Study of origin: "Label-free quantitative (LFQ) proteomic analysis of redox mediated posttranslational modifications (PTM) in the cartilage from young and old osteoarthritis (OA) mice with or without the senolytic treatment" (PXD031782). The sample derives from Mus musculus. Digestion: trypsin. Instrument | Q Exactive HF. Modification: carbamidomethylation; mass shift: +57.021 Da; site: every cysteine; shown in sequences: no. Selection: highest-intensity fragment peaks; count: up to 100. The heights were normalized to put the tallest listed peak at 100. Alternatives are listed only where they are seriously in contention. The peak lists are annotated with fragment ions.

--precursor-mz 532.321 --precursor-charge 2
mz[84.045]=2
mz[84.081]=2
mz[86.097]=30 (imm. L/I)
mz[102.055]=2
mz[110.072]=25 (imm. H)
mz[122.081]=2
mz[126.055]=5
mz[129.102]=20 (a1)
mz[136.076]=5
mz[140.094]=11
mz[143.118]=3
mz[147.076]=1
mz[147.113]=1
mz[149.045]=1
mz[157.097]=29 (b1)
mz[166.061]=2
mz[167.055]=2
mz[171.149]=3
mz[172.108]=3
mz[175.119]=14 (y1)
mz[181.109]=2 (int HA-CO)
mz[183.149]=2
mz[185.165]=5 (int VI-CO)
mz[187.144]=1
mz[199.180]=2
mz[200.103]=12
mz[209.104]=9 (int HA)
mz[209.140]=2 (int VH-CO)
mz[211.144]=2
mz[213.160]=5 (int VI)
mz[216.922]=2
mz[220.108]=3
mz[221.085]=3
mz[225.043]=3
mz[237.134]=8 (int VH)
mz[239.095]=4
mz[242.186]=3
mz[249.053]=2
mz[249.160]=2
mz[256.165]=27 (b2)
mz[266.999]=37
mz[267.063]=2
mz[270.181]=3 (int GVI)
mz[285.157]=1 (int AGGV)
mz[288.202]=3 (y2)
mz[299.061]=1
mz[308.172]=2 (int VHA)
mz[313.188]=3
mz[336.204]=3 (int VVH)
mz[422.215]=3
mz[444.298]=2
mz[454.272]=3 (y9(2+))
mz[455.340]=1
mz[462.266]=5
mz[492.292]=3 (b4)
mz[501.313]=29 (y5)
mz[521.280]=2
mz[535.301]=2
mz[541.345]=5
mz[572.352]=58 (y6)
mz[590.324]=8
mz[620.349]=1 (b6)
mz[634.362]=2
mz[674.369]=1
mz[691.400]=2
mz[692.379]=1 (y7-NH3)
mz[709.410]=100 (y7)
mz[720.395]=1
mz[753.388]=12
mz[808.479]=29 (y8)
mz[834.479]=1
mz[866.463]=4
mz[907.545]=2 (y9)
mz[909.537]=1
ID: (+43.01)-IVVHAGGVIR (confidence 0.90)
Modifications: carbamylation on the N-terminus
Chemical formula: C47H82N16O12
Monoisotopic mass: 1062.6298 Da
Share of listed intensity explained: 70%
Bonds covered: 8 of 9
Protein's organism: Mus musculus
Precursor neutral mass: 1062.627 Da
Residues whose order the peaks leave open: G7-V8